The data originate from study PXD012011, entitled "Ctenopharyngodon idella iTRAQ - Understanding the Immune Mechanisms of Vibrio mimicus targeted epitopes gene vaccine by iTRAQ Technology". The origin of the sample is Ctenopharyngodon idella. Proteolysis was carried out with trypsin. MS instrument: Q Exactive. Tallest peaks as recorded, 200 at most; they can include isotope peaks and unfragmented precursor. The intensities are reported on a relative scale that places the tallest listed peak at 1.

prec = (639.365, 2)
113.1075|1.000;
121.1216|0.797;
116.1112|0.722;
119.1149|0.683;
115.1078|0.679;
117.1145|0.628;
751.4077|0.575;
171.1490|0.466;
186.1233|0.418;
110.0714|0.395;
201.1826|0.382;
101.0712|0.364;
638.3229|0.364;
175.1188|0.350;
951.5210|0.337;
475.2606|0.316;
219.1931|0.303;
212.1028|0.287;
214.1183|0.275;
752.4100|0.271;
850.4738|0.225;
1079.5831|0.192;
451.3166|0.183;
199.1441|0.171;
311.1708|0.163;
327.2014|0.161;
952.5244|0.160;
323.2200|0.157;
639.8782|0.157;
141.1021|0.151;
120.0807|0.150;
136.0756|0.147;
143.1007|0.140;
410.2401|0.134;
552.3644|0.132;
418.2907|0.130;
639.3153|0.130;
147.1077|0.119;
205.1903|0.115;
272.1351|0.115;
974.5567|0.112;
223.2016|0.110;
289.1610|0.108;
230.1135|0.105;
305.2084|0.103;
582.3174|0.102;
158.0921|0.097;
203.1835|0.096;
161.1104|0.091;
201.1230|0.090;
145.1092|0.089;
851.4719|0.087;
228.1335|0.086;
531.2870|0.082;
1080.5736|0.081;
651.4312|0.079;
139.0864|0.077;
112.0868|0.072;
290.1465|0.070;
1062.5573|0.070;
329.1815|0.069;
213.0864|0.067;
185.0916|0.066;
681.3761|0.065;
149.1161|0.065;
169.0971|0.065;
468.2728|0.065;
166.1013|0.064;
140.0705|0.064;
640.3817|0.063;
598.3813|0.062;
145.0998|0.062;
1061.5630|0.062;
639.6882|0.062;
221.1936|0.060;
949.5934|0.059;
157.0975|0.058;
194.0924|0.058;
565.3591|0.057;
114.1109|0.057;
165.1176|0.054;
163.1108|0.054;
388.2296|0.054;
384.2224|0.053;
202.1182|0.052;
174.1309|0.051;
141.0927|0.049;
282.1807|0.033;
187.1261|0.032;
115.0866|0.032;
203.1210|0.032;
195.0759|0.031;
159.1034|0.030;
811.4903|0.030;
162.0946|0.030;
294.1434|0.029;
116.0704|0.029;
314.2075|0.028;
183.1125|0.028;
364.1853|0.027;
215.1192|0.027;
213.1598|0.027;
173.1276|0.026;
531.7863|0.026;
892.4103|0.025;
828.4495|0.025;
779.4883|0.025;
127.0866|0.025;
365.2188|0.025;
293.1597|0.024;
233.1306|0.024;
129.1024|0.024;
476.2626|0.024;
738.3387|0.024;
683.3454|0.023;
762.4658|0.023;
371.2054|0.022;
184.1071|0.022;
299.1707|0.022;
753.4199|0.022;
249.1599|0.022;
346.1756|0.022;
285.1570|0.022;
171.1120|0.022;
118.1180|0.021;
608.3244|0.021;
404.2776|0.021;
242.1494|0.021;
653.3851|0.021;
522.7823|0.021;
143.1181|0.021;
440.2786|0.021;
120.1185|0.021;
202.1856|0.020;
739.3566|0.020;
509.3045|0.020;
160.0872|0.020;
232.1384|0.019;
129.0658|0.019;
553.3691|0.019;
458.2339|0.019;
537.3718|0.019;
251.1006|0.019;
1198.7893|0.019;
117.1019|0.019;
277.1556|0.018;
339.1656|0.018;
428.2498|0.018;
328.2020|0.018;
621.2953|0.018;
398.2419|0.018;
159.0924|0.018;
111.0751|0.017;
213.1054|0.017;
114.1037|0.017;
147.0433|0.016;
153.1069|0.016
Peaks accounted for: 175.1188 [y(1) +R] | 232.1384 [y(2) +G] | 289.1610 [y(3) +G] | 388.2296 [y(4) +V] | 475.2606 [y(5) +S] | 751.4077 [y(7) +LY] | 850.4738 [y(8) +V] | 951.5210 [y(9) +T] | 1079.5831 [y(10) +Q] | 199.1441 [b(2) +VV] | 327.2014 [b(3) +Q] | 428.2498 [b(4) +T] | 158.0921 [y(1)-NH3] | 272.1351 [y(3)-NH3] | 371.2054 [y(4)-NH3] | 458.2339 [y(5)-NH3] | 621.2953 [y(6)-NH3] | 1061.5630 [y(10)-H2O] | 1062.5573 [y(10)-NH3] | 531.2870 [y(10)-H2O(2+)] | 410.2401 [b(4)-H2O] | 509.3045 [b(5)-H2O] | 171.1490 [a(2)] | 214.1183 [int VGG] | 311.1708 [int VQT-H2O] | 314.2075 [int TVL] | 329.1815 [int VQT] | 346.1756 [int LYS-H2O] | 364.1853 [int LYS] | 101.0712 [immonium Q] | 112.0868 [immonium R-NH3] | 136.0756 [immonium Y] | 113.1075 [reporter ion] | 114.1037 [reporter ion] | 114.1109 [reporter ion] | 115.1078 [reporter ion] | 116.1112 [reporter ion] | 117.1019 [reporter ion] | 117.1145 [reporter ion] | 118.1180 [reporter ion] | 119.1149 [reporter ion] | 120.1185 [reporter ion] | 121.1216 [reporter ion] | 215.1192 [int VGG M+1] | 328.2020 [b(3) M+1] | 476.2626 [y(5) M+1] | 531.7863 [y(10)-H2O(2+) M+1] | 752.4100 [y(7) M+1] | 753.4199 [y(7) M+2] | 851.4719 [y(8) M+1] | 952.5244 [y(9) M+1]
What it could be:
1. VVQTVLYSVGGR [high]
Chemical formula: C57H96N16O17; Calculated mass: 1276.7139 Da; Share of listed intensity explained: 57%; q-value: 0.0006; Source protein: Long-chain-fatty-acid--CoA ligase (A0A5J6BAJ3); Position in protein: 314-325